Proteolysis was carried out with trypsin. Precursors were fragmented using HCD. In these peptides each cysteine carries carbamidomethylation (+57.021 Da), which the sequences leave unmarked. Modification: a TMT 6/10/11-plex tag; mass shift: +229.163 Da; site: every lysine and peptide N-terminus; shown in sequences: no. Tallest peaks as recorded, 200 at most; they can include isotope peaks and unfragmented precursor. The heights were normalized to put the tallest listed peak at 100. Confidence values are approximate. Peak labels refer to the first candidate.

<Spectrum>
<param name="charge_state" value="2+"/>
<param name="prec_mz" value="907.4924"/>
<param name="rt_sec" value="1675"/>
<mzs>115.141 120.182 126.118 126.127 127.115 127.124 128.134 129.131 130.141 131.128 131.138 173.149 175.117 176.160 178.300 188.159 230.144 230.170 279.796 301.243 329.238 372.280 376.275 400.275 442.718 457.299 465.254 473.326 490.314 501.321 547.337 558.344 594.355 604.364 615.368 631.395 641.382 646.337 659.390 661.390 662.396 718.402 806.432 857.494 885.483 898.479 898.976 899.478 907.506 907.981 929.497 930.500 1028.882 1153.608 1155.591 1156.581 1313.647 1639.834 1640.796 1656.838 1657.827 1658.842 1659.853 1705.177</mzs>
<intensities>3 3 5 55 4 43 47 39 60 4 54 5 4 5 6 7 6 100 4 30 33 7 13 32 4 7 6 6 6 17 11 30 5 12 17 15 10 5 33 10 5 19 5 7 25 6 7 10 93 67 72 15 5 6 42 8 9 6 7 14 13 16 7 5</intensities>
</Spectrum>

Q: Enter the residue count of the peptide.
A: A total of 15 residues.

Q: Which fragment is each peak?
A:
reporter 126.118
reporter 126.127
reporter 127.124
reporter 128.134
reporter 129.131
reporter 130.141
reporter 131.138
intact tag 230.170
a1 301.243
b1 329.238
a2 372.280
y1 376.275
b2 400.275
y8 2+ 465.254
a3 473.326
y2 490.314
b3 501.321
y3 547.337
b4 558.344
y4 604.364
a5 631.395
b5-H2O 641.382
b5 659.390
y5 661.390
y5 M+1 662.396
y6 718.402
a7 857.494
b7 885.483
precursor-H2O 2+ 898.479
precursor-H2O 2+ M+1 898.976
precursor-H2O 2+ M+2 899.478
y8 929.497
y8 M+1 930.500
b10 1153.608
y10 1155.591
y12 1313.647

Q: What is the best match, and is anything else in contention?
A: VATGTPEPNGGGGNK
Estimated confidence: confident
Other contenders: n/a

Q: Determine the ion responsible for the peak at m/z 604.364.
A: That peak, m/z 604.364, is y4: the last 4 residues (GGNK), charge 1+.

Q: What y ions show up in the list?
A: y1, y2, y3, y4, y5, y6, y8, y10 and y12.